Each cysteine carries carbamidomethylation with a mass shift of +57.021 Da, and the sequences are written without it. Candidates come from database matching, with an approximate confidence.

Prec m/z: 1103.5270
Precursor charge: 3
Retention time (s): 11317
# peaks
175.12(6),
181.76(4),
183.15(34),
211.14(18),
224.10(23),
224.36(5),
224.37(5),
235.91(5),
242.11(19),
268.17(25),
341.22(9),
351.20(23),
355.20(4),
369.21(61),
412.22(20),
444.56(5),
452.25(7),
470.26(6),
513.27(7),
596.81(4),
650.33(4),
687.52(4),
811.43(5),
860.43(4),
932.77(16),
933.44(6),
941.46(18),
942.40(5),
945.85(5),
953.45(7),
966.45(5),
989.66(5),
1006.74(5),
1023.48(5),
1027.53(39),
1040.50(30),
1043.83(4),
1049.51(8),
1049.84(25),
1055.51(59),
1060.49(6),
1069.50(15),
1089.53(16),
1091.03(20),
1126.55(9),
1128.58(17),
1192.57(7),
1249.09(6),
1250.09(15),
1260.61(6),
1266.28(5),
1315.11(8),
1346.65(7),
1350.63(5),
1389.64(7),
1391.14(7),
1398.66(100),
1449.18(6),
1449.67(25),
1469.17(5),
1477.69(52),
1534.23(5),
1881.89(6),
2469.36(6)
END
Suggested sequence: [Carbamyl]-TPIGTPAMNMATPTPGHIMSMTPEQLQAWR
ID confidence: probable, 90%
Modifications: carbamylation on the N-terminus | Chemical formula: C142H226N40O43S4 | Bond coverage: 15 of 29 | Precursor neutral mass: 3307.559 Da | Order not fixed by the main ion series: P6-M8, N9-M10, P13-T14, P15-I18, S20-M21, P23-W29
Interpreted peaks:
  175.12 y(1)
  1027.53 y(8)
  1128.58 y(9)
  1346.65 y(11)
  1477.69 y(12)
  1881.89 y(16)
  941.46 y(16)++
  1040.50 y(18)++
  1091.03 y(19)++
  1126.55 y(20)++
  1249.09 y(22)++
  1398.66 y(25)++
  1449.18 y(26)++
  1534.23 y(28)++
  1055.51 y(29)+++
  242.11 b(2)
  355.20 b(3)
  412.22 b(4)
  513.27 b(5)
  1389.64 y(25)-H2O++
  1469.17 y(27)-NH3++
  224.10 b(2)-H2O
  183.15 internal-PI-CO
  211.14 internal-PI
  268.17 internal-PIG
  369.21 internal-PIGT

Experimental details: The sample was taken from Homo sapiens. Conditions of this sample: material: cells; strain: 143B.TK- and its rho0 derivative (mixed); method: SILAC labelling, Q Exactive; silac mix: rho0 cells versus parental 143B.TK- cells. Cleavage enzyme: trypsin. Acquired with HCD fragmentation.